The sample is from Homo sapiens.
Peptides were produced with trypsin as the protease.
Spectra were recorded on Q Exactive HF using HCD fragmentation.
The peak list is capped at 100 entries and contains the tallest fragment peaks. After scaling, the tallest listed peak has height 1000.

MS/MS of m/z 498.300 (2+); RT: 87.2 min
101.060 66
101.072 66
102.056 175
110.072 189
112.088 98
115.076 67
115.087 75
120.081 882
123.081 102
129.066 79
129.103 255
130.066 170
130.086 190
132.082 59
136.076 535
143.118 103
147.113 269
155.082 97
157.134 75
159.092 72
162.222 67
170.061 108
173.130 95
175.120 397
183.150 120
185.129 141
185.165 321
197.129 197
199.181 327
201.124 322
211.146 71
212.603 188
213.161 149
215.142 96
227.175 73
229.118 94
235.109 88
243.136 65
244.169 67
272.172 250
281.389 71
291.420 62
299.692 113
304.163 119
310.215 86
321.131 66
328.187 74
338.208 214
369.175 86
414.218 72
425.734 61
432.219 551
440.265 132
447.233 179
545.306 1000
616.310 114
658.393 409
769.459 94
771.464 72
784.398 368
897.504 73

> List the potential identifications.
(pyro)-QLLLIQER, 99%

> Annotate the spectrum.
175.120 y1, 304.163 y2, 432.219 y3, 545.306 y4, 658.393 y5, 771.464 y6, 338.208 b3, 197.129 a2, 310.215 a3, 101.072 Q immonium, 102.056 E immonium, 112.088 R-17 immonium